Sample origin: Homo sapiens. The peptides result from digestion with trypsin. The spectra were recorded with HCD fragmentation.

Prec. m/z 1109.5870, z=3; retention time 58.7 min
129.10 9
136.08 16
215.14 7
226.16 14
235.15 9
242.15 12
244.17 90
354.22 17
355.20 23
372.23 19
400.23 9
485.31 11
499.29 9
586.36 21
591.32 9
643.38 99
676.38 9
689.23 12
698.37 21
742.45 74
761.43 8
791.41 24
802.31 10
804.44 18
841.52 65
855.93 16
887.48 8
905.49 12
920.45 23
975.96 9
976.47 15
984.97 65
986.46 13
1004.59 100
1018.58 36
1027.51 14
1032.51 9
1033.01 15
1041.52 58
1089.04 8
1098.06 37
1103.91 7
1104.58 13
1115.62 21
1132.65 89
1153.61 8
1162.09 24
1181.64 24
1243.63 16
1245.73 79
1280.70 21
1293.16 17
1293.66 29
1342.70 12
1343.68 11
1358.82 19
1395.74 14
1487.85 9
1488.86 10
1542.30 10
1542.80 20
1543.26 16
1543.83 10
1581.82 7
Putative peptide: KRDLYQTLYVDADEEEIIQYVVGTLQPK [0.99]
Mods: none
Formula: C150H236N36O49
Error: +9.3 ppm
Share of listed intensity explained: 90%
Source protein: Activity-regulated cytoskeleton-associated protein (ARC, Q7LC44)
Position in protein: 305-332
Taxon: Homo sapiens
Assigned peaks:
129.10 9 y1-H2O
136.08 16 imm(Y)
215.14 7 internal TL
226.16 14 y2-H2O
235.15 9 unassigned
242.15 12 internal IQ
244.17 90 y2
354.22 17 y3-H2O
355.20 23 y3-NH3
372.23 19 y3
400.23 9 b3
485.31 11 y4
499.29 9 unassigned
586.36 21 y5
591.32 9 b9²⁺
643.38 99 y6
676.38 9 b5
689.23 12 unassigned
698.37 21 b11²⁺
742.45 74 y7
761.43 8 unassigned
791.41 24 b13²⁺
802.31 10 unassigned
804.44 18 b6
841.52 65 y8
855.93 16 b14²⁺
887.48 8 b7-H2O
905.49 12 b7
920.45 23 b15²⁺
975.96 9 b16-H2O²⁺
976.47 15 b16-NH3²⁺
984.97 65 b16²⁺
986.46 13 unassigned
1004.59 100 y9
1018.58 36 b8
1027.51 14 unassigned
1032.51 9 b17-H2O²⁺
1033.01 15 b17-NH3²⁺
1041.52 58 b17²⁺
1089.04 8 b18-H2O²⁺
1098.06 37 b18²⁺
1103.91 7 prec-NH3³⁺
1104.58 13 unassigned
1115.62 21 y10-NH3
1132.65 89 y10
1153.61 8 unassigned
1162.09 24 b19²⁺
1181.64 24 b9
1243.63 16 unassigned
1245.73 79 y11
1280.70 21 b10
1293.16 17 b21²⁺
1293.66 29 b21²⁺ 13C
1342.70 12 b22²⁺
1343.68 11 unassigned
1358.82 19 y12
1395.74 14 b11
1487.85 9 y13
1488.86 10 y13 13C
1542.30 10 b26²⁺
1542.80 20 b26²⁺ 13C
1543.26 16 unassigned
1543.83 10 unassigned
1581.82 7 b13